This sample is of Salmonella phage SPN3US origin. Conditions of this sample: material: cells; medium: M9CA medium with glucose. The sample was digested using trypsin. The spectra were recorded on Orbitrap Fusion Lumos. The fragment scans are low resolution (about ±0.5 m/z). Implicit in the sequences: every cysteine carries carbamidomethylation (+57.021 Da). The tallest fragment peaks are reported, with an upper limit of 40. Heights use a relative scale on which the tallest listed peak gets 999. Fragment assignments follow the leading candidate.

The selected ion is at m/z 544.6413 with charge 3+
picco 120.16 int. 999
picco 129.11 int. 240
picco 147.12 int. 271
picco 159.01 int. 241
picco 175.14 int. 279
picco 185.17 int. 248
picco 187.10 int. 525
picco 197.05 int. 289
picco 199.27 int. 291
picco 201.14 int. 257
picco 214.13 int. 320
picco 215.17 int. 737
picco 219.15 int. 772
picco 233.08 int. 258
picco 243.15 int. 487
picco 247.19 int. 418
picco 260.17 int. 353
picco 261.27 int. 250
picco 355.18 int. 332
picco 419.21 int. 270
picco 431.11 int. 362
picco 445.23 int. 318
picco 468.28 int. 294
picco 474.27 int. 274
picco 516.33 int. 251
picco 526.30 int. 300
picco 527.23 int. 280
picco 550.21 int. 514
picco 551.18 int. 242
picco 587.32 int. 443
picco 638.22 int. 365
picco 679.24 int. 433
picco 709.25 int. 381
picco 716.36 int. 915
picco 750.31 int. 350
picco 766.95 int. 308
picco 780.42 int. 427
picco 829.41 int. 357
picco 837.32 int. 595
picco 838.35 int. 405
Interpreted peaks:
| m/z | ion |
|---|---|
| 129.11 | y1-18 |
| 147.12 | y1 |
| 187.10 | a2 |
| 197.05 | b2-18 |
| 215.17 | b2 |
| 260.17 | y2 |
| 468.28 | b5-18 |
| 474.27 | y4 |
| 516.33 | y9^2 |
| 587.32 | y5 |
| 709.25 | y13^2 |
| 716.36 | y6 |
| 829.41 | y7 |
ID: ITLTGDTTIELDVLK, high, 99%
Formula: C72H126N16O26; Monoisotopic mass: 1630.9029 Da; Precursor mass error: -0.5 ppm; Explained intensity: 34%; Cleavages seen: 8 of 14; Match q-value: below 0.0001; Order taken from the database: I1-T2, L3-D6, D12-V13